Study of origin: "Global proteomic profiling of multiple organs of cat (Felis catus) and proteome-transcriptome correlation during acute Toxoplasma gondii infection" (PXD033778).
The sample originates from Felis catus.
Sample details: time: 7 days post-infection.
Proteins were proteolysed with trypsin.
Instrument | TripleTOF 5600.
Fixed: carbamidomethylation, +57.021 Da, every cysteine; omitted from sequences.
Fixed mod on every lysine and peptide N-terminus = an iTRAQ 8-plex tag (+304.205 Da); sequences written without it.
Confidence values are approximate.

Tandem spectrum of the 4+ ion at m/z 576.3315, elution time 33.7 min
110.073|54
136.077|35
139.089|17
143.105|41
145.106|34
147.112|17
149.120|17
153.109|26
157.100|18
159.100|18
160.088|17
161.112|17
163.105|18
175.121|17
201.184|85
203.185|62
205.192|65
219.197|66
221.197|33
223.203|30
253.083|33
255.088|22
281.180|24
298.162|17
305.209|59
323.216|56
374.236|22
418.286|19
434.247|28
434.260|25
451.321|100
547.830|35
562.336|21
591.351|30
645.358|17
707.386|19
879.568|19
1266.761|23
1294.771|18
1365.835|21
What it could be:
- ELKDSLAEVEEK	0.50
- EIKDSLAEVEEK	0.50
Measured neutral mass: 2301.297 Da
Peak assignments, taking the likeliest candidate: {"y1 +K": 451.321, "b1 +E": 434.260, "b4++ +LKD": 547.830, "b5++ +S": 591.351, "b6 +L": 1294.771, "b7 +A": 1365.835}